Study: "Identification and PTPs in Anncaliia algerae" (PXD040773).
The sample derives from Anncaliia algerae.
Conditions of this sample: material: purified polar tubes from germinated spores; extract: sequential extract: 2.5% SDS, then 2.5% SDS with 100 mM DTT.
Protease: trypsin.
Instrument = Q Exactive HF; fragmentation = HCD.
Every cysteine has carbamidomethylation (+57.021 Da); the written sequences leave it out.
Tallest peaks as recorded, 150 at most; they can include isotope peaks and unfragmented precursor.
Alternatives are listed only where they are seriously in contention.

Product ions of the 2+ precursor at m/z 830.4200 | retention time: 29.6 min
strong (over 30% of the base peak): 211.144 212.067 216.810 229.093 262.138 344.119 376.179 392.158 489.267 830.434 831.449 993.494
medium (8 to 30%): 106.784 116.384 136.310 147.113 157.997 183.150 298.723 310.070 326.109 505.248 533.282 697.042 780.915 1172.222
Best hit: NNDPLLYNNIINDK
Probability correct: 99%
Modified residues: none
Calculated mass: 1658.8264 Da
Matched intensity: 56%
From protein: 40S ribosomal protein S8 (H312_01716, A0A059F1A0)
Position in protein: 120-133
Protein's organism: Anncaliia algerae
Precursor neutral mass: 1658.825 Da
Order not fixed by the main ion series: P4-L6, Y7-I10
Labelled peaks:
ion	m/z
y1	147.113
y2	262.138
y3	376.179
y4	489.267
y8	993.494
b2	229.093
b3	344.119
b2-NH3	212.067
b3-H2O	326.109
int PL-CO	183.150
int PL	211.144
int YNN	392.158